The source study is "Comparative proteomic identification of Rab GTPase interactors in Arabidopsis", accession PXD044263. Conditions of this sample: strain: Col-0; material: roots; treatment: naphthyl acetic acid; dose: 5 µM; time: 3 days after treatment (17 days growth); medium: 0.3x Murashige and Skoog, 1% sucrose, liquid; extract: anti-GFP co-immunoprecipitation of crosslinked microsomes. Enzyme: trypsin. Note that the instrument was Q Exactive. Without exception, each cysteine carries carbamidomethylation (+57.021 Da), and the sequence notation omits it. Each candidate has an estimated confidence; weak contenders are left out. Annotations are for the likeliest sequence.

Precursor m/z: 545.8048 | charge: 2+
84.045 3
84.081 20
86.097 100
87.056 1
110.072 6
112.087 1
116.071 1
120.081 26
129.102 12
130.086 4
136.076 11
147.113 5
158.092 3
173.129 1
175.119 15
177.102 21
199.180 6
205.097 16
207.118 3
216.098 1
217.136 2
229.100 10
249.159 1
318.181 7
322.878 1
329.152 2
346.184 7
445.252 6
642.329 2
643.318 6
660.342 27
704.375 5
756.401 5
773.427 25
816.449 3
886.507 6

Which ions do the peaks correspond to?
86.10,L/I immonium
87.06,N immonium
112.09,R-NH3 immonium
120.08,F immonium
158.09,y1-NH3
175.12,y1
177.10,a2
205.10,b2
216.10,internal-NT
318.18,b3
346.18,y3
445.25,y4
642.33,y6-H2O
643.32,y6-NH3
660.34,y6
756.40,y7-NH3
773.43,y7
886.51,y8

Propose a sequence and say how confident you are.
* GFILNTVGNR (prob. 0.99)

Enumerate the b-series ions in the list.
b2 and b3.

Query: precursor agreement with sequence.
Calc. m/z 545.8038, error +1.8 ppm.

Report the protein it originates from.
Predicted protein (At4g31330, O49582), residues 257 to 266 (shared; other genes: 1).